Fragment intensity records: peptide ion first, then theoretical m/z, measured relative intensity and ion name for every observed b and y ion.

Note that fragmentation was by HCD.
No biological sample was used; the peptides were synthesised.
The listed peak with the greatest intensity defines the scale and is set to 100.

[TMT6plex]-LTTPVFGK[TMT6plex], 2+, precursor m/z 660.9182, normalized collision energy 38
pk 343.254 70 b1+
pk 376.276 28 y1+
pk 388.747 4 y5++
pk 433.297 42 y2+
pk 444.302 55 b2+
pk 545.350 60 b3+
pk 580.366 53 y3+
pk 642.402 1 b4+
pk 679.434 8 y4+
pk 741.471 18 b5+
pk 776.487 100 y5+
pk 877.534 21 y6+
pk 888.539 10 b6+
pk 945.561 4 b7+
pk 978.582 29 y7+

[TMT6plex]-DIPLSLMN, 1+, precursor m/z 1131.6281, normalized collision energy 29
pk 345.197 44 b1+
pk 458.281 100 b2+
pk 555.334 15 b3+
pk 668.418 40 b4+
pk 674.354 31 y6+
pk 755.450 45 b5+
pk 787.438 6 y7+
pk 868.534 46 b6+
pk 999.575 47 b7+

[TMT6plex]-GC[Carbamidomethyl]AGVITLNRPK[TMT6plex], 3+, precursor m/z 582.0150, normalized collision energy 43
pk 287.192 13 b1+
pk 376.276 45 y1+
pk 447.222 21 b2+
pk 473.328 100 y2+
pk 518.259 8 b3+
pk 535.848 6 y7++
pk 575.281 62 b4+
pk 636.358 13 b10++
pk 674.349 69 b5+
pk 787.433 24 b6+
pk 888.481 11 b7+
pk 957.604 11 y6+
pk 1070.688 12 y7+
pk 1226.778 9 y9+

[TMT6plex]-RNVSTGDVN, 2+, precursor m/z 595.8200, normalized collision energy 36
pk 133.061 8 y1+
pk 232.129 2 y2+
pk 343.711 1 b4++
pk 422.746 2 b6++
pk 480.259 100 b7++
pk 529.793 6 b8++
pk 805.369 1 y8+
pk 844.484 1 b6+
pk 959.511 24 b7+
pk 1058.579 3 b8+

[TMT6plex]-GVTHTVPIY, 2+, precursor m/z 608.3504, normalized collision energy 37
pk 182.081 6 y1+
pk 287.192 7 b1+
pk 295.165 29 y2+
pk 312.687 59 b4++
pk 363.211 59 b5++
pk 386.260 32 b2+
pk 392.218 30 y3+
pk 412.745 6 b6++
pk 461.271 4 b7++
pk 487.308 100 b3+
pk 624.367 80 b4+
pk 725.414 91 b5+
pk 824.483 22 b6+